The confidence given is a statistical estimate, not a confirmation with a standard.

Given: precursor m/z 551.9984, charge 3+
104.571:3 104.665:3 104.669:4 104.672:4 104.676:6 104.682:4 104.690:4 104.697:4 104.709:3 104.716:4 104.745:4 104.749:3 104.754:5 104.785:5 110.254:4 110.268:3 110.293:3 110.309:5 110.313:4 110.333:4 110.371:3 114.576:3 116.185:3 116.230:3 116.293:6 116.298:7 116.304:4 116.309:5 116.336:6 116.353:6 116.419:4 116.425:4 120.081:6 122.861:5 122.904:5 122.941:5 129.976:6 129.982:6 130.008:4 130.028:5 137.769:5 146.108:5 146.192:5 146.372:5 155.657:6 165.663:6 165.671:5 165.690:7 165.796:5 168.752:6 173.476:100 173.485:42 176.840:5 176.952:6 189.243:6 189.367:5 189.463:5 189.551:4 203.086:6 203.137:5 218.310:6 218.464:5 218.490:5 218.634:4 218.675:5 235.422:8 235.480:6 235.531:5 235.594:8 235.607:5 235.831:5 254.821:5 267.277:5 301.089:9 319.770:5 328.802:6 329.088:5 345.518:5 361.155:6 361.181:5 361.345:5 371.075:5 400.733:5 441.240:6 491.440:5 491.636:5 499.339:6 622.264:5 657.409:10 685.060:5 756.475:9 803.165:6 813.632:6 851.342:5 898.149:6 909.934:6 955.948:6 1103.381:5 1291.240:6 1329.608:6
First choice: VNNKPVFVVASPVKR 60%; another sequence or form 40%
Ions assigned: 120.081 imm F, 441.240 b8-NH3++, 499.339 y4, 657.409 y6, 756.475 y7

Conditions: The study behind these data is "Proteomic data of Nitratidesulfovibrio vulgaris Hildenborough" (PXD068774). Biological source: Nitratidesulfovibrio vulgaris str. Hildenborough. Recorded for this sample: strain: Hildenborough DSM 644; material: whole cell pellet; treatment: no sulfamethoxazole; dose: 0 µM; medium: hydrogen, acetate, sulfate; time: day 31, late stationary phase; extract: tryptic digest of crude extract. The proteins had been digested by trypsin. Precursors were fragmented using HCD; instrument: Orbitrap Fusion.